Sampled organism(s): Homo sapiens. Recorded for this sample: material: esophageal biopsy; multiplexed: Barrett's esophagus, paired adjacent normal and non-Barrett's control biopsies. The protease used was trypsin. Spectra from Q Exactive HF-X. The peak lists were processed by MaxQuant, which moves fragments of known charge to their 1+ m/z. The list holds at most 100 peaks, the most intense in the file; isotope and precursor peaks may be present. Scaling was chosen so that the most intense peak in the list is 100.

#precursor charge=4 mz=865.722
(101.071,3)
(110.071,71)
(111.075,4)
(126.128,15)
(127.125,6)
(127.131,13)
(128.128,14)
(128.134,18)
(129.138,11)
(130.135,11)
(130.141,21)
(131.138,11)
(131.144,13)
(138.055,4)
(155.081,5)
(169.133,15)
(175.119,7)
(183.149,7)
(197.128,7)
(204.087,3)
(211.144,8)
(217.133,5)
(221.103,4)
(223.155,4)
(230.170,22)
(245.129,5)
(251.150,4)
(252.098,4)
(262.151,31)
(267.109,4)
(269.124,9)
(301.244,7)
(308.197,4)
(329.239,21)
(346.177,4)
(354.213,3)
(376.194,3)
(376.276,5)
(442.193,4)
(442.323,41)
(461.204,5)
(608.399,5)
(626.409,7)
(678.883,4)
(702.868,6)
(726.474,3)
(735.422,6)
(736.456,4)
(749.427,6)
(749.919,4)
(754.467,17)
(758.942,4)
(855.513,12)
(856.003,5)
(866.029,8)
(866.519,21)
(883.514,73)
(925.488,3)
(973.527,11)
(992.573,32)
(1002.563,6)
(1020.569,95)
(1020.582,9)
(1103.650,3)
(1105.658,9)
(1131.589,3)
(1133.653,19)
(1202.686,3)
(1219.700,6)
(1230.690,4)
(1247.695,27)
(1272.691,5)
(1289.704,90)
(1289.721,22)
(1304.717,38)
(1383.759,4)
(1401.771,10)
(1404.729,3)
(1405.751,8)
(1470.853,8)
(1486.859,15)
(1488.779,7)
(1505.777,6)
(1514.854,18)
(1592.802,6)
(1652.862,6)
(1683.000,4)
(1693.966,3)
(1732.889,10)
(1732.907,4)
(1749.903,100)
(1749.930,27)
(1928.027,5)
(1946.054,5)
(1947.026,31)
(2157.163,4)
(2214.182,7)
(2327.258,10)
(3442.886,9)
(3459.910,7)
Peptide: (tmt)-VIPSQEHLNGPLPVPFTN(deam)GEIQK(tmt)ENSR
Chance of being right: 0.99
Lower-ranked matches: none
Formula: C148[13C]8H249N39[15N]2O47
Explained intensity: 78%
Bonds covered: 18 of 26
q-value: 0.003
Protein's organism: Homo sapiens
Neutral mass: 3458.859 Da
Order not fixed by the main ion series: P3-S4, P13-V14, P15-F16, G19-E24
Marked peaks: 175.119 y(1), 262.151 y(2), 376.194 y(3), 1289.704 y(9), 1404.729 y(10), 702.868 y(10)^2, 1505.777 y(11), 1749.903 y(13), 329.239 b(1), 442.323 b(2), 626.409 b(4), 754.467 b(5), 883.514 b(6), 1020.569 b(7), 1133.653 b(8), 1247.695 b(9), 1304.717 b(10), 1401.771 b(11), 1514.854 b(12), 1928.027 y(15)-H2O, 608.399 b(4)-H2O, 736.456 b(5)-H2O, 1002.563 b(7)-H2O, 1383.759 b(11)-H2O, 301.244 a(1), 726.474 a(5), 855.513 a(6), 992.573 a(7), 1105.658 a(8), 1219.700 a(9), 1486.859 a(12), 155.081 int. GP, 169.133 int. PV-CO, 183.149 int. IP-CO, 197.128 int. PV, 211.144 int. IP, 217.133 int. PF-CO, 223.155 int. HL-CO, 245.129 int. PF, 251.150 int. HL, 267.109 int. EH, 269.124 int. NGP, 308.197 int. PLP, 346.177 int. PFT, 442.193 int. PSQE, 461.204 int. PFTN(deam), 101.071 immonium Q, 110.071 immonium H, 230.170 cleaved tag, 126.128 reporter ion, 127.125 reporter ion, 127.131 reporter ion, 128.128 reporter ion, 128.134 reporter ion, 129.138 reporter ion, 130.135 reporter ion, 130.141 reporter ion, 131.138 reporter ion, 131.144 reporter ion, 111.075 immonium H isotope